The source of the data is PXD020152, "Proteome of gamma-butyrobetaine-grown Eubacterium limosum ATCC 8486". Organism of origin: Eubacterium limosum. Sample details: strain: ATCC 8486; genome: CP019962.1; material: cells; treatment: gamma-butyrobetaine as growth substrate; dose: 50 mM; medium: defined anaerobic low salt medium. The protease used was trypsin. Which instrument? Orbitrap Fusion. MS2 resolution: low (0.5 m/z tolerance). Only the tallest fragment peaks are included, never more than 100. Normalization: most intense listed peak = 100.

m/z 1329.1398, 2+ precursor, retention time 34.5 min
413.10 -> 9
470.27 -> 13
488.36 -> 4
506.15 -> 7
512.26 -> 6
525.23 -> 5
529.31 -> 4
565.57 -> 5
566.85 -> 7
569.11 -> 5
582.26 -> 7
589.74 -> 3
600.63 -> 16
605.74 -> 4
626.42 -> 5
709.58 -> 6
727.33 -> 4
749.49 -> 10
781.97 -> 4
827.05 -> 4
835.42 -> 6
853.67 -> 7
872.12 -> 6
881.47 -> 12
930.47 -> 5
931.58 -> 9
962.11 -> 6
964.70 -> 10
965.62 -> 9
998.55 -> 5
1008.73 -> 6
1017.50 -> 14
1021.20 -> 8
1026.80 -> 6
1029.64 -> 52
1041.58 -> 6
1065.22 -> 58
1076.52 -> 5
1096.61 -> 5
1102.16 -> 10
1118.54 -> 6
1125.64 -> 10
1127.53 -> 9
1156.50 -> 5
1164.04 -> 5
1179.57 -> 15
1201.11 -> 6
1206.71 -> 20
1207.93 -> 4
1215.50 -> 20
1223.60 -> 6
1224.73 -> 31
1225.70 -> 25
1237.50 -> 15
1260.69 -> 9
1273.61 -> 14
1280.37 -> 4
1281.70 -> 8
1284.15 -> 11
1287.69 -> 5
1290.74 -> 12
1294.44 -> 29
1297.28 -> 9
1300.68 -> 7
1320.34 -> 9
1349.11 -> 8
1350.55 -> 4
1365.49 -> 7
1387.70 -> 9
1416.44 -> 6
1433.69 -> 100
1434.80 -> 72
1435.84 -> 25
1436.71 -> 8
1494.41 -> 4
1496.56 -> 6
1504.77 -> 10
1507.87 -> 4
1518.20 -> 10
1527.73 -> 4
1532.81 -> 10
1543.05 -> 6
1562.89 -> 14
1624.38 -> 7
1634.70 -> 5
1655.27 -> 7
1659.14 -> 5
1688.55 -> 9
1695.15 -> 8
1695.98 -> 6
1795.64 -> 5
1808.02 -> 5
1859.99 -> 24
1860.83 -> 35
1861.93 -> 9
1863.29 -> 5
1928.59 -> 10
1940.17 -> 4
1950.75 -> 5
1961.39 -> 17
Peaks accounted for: 835.42 is y7+; 964.70 is y8+; 1223.60 is y10+; 1433.69 is y12+; 1532.81 is y13+; 1859.99 is y16+; 1029.64 is y18++; 1065.22 is y19++; 1179.57 is y22++; 1215.50 is y23++; 529.31 is b6+; 600.63 is b7+; 1125.64 is b12+; 1224.73 is b13+; 1562.89 is b16+; 582.26 is b7-H2O+; 1320.34 is p-H2O++; 1225.70 is b13+ isotope
Proposed peptide: IDASAAAPTPETVPLQMEMEIEGEK (99%)
Mods: none
Calculated monoisotopic mass: 2656.2612 Da
Precursor error: +1.5 ppm
Matched intensity: 37%
Bonds covered: 11 of 24